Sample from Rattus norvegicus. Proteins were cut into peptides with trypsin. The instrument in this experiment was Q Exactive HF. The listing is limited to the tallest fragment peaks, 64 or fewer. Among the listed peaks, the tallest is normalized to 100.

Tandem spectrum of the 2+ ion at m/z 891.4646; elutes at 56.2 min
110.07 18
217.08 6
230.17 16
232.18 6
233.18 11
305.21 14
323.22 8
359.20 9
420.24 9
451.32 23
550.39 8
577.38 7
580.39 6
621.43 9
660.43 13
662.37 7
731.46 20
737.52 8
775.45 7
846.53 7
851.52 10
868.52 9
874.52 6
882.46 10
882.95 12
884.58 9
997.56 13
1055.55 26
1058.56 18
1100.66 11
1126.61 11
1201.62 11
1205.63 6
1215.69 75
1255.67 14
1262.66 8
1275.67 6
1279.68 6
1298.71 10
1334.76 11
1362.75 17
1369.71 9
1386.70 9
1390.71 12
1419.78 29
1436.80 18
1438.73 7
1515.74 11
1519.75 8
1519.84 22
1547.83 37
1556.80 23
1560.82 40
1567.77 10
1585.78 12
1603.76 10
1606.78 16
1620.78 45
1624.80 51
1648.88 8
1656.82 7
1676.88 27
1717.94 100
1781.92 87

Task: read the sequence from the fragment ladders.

Precursor m/z 891.4646 at 2+ works out to 1780.915 Da neutral mass.

Series: b; read from: N-terminus; start: a proton (1.007):
b1 737.52: +736.51 = K(+304.21) with the terminal +304.21
b2 884.58: +147.06 = F
b4 1100.66: +216.08 = a gap, perhaps D + T, or E + S
b5 1215.69: +115.03 = D
b6 1362.75: +147.06 = F
b7 1419.78: +57.03 = G
b8 1547.83: +128.05 = Q
b9 1676.88: +129.05 = E
Final b -> MH+ less water: 87.03 = S

The steps fix [TMTpro]-K[TMTpro]F(216.08 Da)DFGQES, where a mass stands for residues that they leave open.

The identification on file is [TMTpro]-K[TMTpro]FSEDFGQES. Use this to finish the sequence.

Gap 216.08 -> SE (216.075)
Peptide mass: 1780.913 Da (calculated).

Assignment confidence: 99%
Peak identities: {"y2-H2O": 217.08, "cleaved tag": 305.21, "b1": 737.52, "p-H2O++": 882.46, "p-NH3++": 882.95, "b2": 884.58, "b4": 1100.66, "b5": 1215.69, "a6": 1334.76, "b6": 1362.75, "b7": 1419.78, "a8": 1519.84, "b8": 1547.83, "a9": 1648.88, "b9": 1676.88, "p": 1781.92}